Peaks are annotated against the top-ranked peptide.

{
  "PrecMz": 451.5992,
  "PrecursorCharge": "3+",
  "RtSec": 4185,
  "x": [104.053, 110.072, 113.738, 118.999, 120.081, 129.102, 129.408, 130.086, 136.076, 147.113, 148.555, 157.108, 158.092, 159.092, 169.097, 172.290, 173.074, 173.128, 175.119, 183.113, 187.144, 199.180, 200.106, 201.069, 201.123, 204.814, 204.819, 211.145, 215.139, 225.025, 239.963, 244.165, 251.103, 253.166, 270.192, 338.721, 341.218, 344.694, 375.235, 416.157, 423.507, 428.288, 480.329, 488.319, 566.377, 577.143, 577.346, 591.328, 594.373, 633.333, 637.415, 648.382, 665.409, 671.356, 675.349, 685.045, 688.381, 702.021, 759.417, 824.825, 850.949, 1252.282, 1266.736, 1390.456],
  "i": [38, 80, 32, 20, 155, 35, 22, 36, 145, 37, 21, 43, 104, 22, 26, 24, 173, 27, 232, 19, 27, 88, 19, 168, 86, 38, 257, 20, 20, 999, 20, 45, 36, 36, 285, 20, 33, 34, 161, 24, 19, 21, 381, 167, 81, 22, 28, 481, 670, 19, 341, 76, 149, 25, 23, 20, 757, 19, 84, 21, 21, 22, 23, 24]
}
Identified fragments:
m/z 175.119: y1
m/z 375.235: y3
m/z 488.319: y4
m/z 591.328: y5
m/z 688.381: y6
m/z 344.694: y6²⁺
m/z 759.417: y7
m/z 270.192: b2
m/z 480.329: b4
m/z 594.373: b5
m/z 665.409: b6
m/z 157.108: y1-H2O
m/z 158.092: y1-NH3
m/z 671.356: y6-NH3
m/z 253.166: b2-NH3
m/z 577.346: b5-NH3
m/z 648.382: b6-NH3
m/z 566.377: a5
m/z 637.415: a6
m/z 169.097: internal AP
m/z 173.074: internal PC-CO
m/z 173.128: internal LS-CO
m/z 183.113: internal LS-H2O
m/z 201.069: internal PC
m/z 201.123: internal LS
m/z 211.145: internal LP
Candidate peptides:
1) RLPLNAPCLSLR (prob. 99%)
Mods: none
Intensity explained: 65%
Precursor neutral mass: 1351.776 Da
Order not shown by the fragments: R1-L2, P3-L4, S10-L11

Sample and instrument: The peptides result from digestion with trypsin. The instrument in this experiment was Q Exactive.